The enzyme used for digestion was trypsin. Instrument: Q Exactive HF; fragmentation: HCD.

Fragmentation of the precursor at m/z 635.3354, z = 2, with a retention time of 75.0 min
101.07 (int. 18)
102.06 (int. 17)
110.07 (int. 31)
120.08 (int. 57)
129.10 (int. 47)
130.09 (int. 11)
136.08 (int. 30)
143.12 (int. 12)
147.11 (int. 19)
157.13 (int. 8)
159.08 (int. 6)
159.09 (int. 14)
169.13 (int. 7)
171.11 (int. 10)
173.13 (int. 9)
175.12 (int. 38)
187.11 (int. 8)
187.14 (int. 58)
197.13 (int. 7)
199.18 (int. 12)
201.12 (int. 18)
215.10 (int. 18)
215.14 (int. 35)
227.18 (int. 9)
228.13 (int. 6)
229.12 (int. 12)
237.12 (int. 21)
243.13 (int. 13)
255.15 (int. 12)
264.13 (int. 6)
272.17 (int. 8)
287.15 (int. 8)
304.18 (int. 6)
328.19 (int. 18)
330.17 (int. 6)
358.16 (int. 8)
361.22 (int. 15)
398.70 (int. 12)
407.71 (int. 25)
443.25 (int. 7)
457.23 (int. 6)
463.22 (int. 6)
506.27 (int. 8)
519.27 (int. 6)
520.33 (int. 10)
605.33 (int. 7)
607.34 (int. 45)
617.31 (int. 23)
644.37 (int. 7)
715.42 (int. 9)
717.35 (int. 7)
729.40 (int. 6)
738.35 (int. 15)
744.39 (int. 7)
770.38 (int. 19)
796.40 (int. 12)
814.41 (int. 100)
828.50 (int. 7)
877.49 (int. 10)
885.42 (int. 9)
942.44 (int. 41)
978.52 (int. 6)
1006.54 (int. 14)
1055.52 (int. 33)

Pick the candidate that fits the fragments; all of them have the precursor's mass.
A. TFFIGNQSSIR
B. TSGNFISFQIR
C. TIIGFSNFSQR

Choice C (TIIGFSNFSQR).

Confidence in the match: 99%
Annotated peaks:
mz,ion
175.12,y1
738.35,y6
885.42,y7
942.44,y8
1055.52,y9
215.14,b2
519.27,y4-H2O
197.13,b2-H2O
187.14,a2
101.07,imm. Q
120.08,imm. F